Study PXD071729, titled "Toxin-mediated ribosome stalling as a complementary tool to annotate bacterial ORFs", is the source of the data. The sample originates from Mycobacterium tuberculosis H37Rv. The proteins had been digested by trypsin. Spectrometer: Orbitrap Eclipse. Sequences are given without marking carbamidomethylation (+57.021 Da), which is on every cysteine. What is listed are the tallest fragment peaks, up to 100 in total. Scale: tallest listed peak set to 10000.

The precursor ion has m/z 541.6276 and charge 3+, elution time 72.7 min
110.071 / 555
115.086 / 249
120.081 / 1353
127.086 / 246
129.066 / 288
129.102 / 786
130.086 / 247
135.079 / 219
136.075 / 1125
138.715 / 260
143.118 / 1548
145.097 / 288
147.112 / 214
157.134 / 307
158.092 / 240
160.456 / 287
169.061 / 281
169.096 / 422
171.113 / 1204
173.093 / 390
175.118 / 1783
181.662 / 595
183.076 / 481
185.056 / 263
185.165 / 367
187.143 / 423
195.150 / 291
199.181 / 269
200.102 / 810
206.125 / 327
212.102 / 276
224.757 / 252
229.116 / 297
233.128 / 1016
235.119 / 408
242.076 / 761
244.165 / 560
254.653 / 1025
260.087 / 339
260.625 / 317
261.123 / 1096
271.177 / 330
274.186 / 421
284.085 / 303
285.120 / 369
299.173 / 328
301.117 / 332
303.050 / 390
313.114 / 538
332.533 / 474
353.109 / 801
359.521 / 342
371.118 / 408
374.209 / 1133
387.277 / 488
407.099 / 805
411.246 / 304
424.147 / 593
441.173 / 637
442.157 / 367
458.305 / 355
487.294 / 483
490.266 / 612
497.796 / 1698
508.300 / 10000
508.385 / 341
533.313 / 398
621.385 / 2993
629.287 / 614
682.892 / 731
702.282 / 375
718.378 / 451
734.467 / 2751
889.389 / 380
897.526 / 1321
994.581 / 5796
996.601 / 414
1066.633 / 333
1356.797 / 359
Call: VAQGDSAPYLLPHVR
Confidence in the match: confident
Not ruled out: none in contention
Chemical formula: C73H115N21O21
Mass error: +2.0 ppm
Intensity explained: 67%
Source protein: Possible lipid carrier protein or keto acyl-CoA thiolase (Rv0914c, I6XWJ8)
Organism: Mycobacterium tuberculosis
Precursor neutral mass: 1621.861 Da
Stretches of unproven order: V1-A2, G4-S6
Fragment matches: 508.300: y(4)+, 994.581: y(8)+, 621.385: y(5)+, 734.467: y(6)+, 175.118: y(1)+, 497.796: y(8)++, 143.118: a(2)+, 897.526: y(7)+, 171.113: b(2)+, 374.209: internal PYL, 136.075: immonium Y, 261.123: internal PY, 254.653: y(4)++, 233.128: internal PY-CO, 200.102: internal AQ, 242.076: internal GDS-H2O, 629.287: b(7)+, 110.071: immonium H, 487.294: internal PYLL, 718.378: y(13)-NH3++, 169.096: internal AP, 274.186: y(2)+, 235.119: internal PH, 533.313: y(9)++, 260.087: internal GDS, 271.177: a(3)+, 299.173: b(3)+, 206.125: y(3)++, 411.246: y(3)+, 158.092: y(1)-NH3+